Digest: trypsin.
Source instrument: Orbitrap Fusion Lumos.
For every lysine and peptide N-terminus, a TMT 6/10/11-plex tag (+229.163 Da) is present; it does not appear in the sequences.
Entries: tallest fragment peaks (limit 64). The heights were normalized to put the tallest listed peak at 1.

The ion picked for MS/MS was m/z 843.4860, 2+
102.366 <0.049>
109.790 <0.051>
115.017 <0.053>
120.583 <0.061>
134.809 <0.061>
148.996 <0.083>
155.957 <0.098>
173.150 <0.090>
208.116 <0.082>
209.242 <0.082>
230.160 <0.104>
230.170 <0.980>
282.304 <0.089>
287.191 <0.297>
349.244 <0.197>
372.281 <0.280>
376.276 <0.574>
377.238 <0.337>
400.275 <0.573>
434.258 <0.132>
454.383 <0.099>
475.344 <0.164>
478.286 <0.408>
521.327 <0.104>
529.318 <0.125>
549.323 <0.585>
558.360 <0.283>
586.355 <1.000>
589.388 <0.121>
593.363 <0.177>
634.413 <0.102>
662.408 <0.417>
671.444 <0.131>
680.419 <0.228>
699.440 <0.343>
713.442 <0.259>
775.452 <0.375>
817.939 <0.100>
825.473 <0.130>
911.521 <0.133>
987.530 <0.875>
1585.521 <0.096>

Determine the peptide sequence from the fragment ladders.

The precursor ion (m/z 843.4860, charge 2+) has a neutral mass of 1684.957 Da.

y fragments, read from the C-terminus, starting with one water and one proton (19.018):
y1 376.276: +357.258 = K(+229.16)
y2 475.344: +99.068 = V
y3 589.388: +114.044 = N
y ion 775.452: +186.064 = perhaps W, or A + D, or E + G (order unknown)
y ion 987.530: +212.078 = perhaps D + P (order unknown)
Step from the final y ion to the whole peptide (MH+): 698.43 = residues not identified by this step

The b-ion series, read from the N-terminus, with a start of 1.007 (one proton):
b1 287.191: +286.184 = G with the terminal +229.16
b2 400.275: +113.084 = L/I
b3 586.355: +186.080 = W
b4 699.440: +113.085 = L/I
b6 911.521: +212.081 = perhaps D + P (order unknown)

From these steps alone: GLWL<212.081><186.064>NVK. Read L as L or I.

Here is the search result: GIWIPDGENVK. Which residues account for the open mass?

Gap 212.081 -> PD (212.080)
Gap 186.064 -> GE (186.064)
The peptide's calculated mass is 1684.955 Da.

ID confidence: almost certain, 99%
Marked peaks: 230.170 (tag ion), 287.191 (b1), 372.281 (a2), 376.276 (y1), 400.275 (b2), 475.344 (y2), 558.360 (a3), 586.355 (b3), 589.388 (y3), 671.444 (a4), 699.440 (b4), 775.452 (y5), 911.521 (b6), 987.530 (y7)